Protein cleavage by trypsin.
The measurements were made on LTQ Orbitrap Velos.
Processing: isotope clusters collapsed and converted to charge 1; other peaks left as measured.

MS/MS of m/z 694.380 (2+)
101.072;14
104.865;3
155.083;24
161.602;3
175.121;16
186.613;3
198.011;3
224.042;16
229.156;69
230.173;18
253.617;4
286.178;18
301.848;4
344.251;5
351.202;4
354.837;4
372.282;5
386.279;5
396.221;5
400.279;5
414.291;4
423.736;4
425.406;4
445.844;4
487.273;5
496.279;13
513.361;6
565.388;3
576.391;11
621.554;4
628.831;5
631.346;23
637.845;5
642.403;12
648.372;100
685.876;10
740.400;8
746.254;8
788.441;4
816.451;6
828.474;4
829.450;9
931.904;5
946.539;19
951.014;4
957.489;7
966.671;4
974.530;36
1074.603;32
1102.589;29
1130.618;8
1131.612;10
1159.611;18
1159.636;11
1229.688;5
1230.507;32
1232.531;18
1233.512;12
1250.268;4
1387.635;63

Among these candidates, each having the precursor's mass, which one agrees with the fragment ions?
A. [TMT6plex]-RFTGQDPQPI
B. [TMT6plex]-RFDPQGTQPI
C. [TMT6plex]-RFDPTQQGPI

Choice C ([TMT6plex]-RFDPTQQGPI). Matched b and y fragment ions: 4 for A, 6 for B and 10 for C.

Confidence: 99%
Assignments:
| m/z | ion |
|---|---|
| 648.372 | b3 |
| 229.156 | y2 |
| 974.530 | b6 |
| 1102.589 | b7 |
| 155.083 | internal GP |
| 631.346 | b3-NH3 |
| 946.539 | a6 |
| 1159.611 | b8 |
| 230.173 | tag ion |
| 286.178 | y3 |
| 101.072 | imm Q |
| 1131.612 | a8 |
| 685.876 | parent-NH3++ |
| 829.450 | b5-NH3 |
| 740.400 | y7 |
| 386.279 | b1 |
| 628.831 | b9++ |
| 423.736 | b5++ |